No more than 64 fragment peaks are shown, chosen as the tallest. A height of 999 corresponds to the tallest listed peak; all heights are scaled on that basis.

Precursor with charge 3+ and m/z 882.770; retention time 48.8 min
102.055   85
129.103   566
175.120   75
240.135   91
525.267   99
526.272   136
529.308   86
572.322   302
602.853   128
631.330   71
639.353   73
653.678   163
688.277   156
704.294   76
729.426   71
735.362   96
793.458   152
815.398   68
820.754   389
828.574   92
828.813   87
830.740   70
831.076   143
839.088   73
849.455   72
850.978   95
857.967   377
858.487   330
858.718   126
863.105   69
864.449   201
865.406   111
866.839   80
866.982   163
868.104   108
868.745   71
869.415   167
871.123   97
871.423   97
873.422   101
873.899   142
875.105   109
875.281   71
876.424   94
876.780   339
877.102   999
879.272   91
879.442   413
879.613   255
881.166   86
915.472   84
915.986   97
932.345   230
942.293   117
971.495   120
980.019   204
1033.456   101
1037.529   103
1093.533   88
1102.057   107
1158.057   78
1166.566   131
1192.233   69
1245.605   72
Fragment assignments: 175.120 [y1+], 602.853 [y10++], 729.426 [y12++], 793.458 [y13++], 857.967 [y14++], 980.019 [y16++], 1037.529 [y17++], 1102.057 [y18++], 1166.566 [y19++], 820.754 [y20+++], 688.277 [b6+], 932.345 [b8+], 849.455 [y14-NH3++], 971.495 [y16-NH3++], 1093.533 [y18-NH3++], 1158.057 [y19-NH3++], 876.780 [precursor-H2O+++], 877.102 [precursor-NH3+++], 102.055 [imm E]
Leading candidate: GEKEEDEDEQPRPIPFPRPQPR
Assignment confidence: 0.90
Alternative assignments: none close
Modifications: none
Chemical formula: C114H176N34O39
Monoisotopic mass: 2645.2834 Da
Share of listed intensity explained: 40%
Bond coverage: 10 of 21
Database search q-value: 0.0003
Measured neutral mass: 2645.288 Da
Termini: one end was not made by the enzyme

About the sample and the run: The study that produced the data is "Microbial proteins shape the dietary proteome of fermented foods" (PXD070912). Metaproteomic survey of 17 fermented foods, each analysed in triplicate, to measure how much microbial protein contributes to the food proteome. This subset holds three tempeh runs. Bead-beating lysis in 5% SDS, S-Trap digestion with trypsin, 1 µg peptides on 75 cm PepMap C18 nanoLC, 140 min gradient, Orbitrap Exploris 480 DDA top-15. Experimental condition: material: tempeh; extract: SDS lysate, S-Trap tryptic peptides. Proteolytic enzyme: trypsin. Instrument: Orbitrap Exploris 480; fragmentation: HCD.